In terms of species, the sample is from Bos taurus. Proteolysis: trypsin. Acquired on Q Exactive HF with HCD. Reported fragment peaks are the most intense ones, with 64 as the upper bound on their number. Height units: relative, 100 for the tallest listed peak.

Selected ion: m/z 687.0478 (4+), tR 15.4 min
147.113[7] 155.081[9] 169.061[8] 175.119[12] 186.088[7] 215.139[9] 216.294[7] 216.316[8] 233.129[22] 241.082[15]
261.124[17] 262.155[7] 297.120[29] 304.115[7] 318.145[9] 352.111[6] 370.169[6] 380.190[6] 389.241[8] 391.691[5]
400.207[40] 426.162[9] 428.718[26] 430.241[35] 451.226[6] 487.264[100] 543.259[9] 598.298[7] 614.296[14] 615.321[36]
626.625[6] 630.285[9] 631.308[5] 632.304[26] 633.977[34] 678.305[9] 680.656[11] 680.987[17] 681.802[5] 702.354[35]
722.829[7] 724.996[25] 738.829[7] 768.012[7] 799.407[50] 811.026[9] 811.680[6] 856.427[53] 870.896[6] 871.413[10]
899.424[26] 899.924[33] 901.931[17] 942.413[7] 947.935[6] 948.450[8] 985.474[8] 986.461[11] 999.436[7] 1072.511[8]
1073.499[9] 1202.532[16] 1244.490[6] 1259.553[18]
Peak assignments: 147.113 -> y1+; 389.241 -> y3+; 738.829 -> y12++; 724.996 -> y18+++; 768.012 -> y19+++; 811.026 -> y20+++; 169.061 -> b2-H2O+; 297.120 -> b3-H2O+; 426.162 -> b4-H2O+
Best match: EGQEEPRGEEQDAEEDREQDLEK, probability 90%
Modifications: none
Formula: C108H169N33O51
Calculated monoisotopic mass: 2744.1645 Da
Matched intensity: 11%
Cleavages seen: 6 of 22
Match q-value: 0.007
Probably co-isolated: YPGPQAKEDSEGPSQGPASR/3 at m/z 686.66, with 175.119 -> y1+; 261.124 -> b2+; 262.155 -> y2+; 318.145 -> b3+; 430.241 -> y4+; 487.264 -> y5+; 543.259 -> b5+; 614.296 -> b6+; 615.321 -> y6+; 702.354 -> y7+; 799.407 -> y8+; 856.427 -> y9+; 985.474 -> y10+; 986.461 -> b9+; 1072.511 -> y11+; 1073.499 -> b10+; 1202.532 -> b11+; 1259.553 -> b12+